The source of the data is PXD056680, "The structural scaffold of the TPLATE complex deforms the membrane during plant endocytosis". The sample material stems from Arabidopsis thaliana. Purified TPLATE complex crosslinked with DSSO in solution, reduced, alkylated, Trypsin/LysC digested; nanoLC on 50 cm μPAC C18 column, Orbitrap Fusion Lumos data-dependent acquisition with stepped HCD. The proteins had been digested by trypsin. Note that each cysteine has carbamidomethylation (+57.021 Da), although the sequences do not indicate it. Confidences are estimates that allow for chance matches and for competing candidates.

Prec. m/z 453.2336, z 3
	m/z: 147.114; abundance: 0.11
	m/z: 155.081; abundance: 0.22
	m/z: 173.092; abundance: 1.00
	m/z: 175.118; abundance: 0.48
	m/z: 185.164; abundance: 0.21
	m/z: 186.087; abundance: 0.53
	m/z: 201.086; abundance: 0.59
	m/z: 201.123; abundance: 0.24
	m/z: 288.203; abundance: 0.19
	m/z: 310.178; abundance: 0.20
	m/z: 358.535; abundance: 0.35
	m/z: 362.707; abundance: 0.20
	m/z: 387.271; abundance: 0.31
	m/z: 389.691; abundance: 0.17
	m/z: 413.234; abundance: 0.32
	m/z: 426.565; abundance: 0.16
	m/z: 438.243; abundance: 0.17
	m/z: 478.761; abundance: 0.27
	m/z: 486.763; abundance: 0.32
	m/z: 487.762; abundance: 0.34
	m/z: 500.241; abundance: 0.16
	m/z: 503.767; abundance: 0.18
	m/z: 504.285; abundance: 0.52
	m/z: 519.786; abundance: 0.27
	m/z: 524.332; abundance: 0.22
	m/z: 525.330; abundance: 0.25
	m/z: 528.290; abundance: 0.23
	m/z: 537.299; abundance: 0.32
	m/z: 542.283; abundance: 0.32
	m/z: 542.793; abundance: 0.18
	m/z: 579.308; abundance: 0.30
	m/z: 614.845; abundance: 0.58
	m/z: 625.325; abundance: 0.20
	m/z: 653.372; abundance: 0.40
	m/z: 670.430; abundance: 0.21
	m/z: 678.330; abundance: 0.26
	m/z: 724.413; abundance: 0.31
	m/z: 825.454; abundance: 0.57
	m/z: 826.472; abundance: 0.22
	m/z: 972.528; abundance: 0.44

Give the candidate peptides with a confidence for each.
AEGQFTAEHVIR 0.99

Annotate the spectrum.
173.092	a2
175.118	y1
186.087	internal GQ
201.086	b2
288.203	y2
362.707	y6++
387.271	y3
413.234	y7++
486.763	y8++
524.332	y4
542.283	y9-NH3++
579.308	y10++
653.372	y5
724.413	y6
825.454	y7
972.528	y8

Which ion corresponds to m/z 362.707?
That peak, m/z 362.707, is y6++: the last 6 residues (AEHVIR), charge 2+.

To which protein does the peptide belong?
DExH-box ATP-dependent RNA helicase DExH10 (HEN2, Q9ZVW2), residues 527 to 538 (shared; other genes: 1).

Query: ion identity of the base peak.
The ion at m/z 173.092 is a2, corresponding to the first 2 residues (AE), charge 1+, minus CO.

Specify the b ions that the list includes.
b2.